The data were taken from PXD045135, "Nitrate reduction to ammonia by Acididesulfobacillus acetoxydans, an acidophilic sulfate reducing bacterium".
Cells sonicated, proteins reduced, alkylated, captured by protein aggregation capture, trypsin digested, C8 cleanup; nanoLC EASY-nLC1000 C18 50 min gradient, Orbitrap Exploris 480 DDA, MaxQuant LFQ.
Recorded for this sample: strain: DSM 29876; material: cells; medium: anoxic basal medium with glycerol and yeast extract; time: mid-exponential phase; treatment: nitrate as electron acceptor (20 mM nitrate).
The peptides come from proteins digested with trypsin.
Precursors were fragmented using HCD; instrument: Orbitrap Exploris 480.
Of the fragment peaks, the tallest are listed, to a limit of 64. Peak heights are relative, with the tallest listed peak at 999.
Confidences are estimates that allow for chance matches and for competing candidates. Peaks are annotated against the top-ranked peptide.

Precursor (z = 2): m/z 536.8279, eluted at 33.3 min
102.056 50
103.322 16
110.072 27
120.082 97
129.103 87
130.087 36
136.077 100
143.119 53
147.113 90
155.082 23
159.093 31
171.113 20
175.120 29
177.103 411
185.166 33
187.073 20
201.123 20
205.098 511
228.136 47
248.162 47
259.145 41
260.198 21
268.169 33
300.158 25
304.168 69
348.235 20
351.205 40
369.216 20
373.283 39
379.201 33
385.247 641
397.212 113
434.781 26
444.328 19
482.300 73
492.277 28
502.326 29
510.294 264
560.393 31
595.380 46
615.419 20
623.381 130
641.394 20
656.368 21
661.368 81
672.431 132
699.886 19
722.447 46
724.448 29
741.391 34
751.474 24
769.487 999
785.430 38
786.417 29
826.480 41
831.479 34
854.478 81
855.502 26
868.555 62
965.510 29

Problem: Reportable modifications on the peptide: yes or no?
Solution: No, none to report.

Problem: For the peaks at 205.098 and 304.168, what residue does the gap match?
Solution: The step is 99.070; valine (V) has residue mass 99.068 and matches it.

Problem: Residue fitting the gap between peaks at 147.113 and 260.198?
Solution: A gap of 113.085 fits leucine or isoleucine (L/I), residue mass 113.084.

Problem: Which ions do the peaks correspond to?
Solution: y1 at 147.113, y2 at 260.198, y3 at 373.283, y4 at 502.326, y6 at 672.431, y7 at 769.487, y7²⁺ at 385.247, y8 at 868.555, y8²⁺ at 434.781, b2 at 205.098, b3 at 304.168, y1-H2O at 129.103, y1-NH3 at 130.087, y7-H2O at 751.474, a2 at 177.103, internal GL-CO at 143.119, internal PG at 155.082, internal GL at 171.113, internal PGL at 268.169, internal GLE at 300.158, internal PGLE at 397.212, internal PGLEL at 510.294, internal PGLELI at 623.381, immonium E at 102.056, immonium F at 120.082

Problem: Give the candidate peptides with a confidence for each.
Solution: GFVPGLELIK (99%)

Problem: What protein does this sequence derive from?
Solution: Undecaprenyldiphospho-muramoylpentapeptide beta-N-acetylglucosaminyltransferase (DEACI_0885, A0A8S0VVY9), residues 278 to 287.

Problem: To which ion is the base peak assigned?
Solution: The peak at m/z 769.487 is assigned to y7, which represents the last 7 residues (PGLELIK), charge 1+.

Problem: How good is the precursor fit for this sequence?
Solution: We calculate m/z 536.8237, so the error is +7.8 ppm.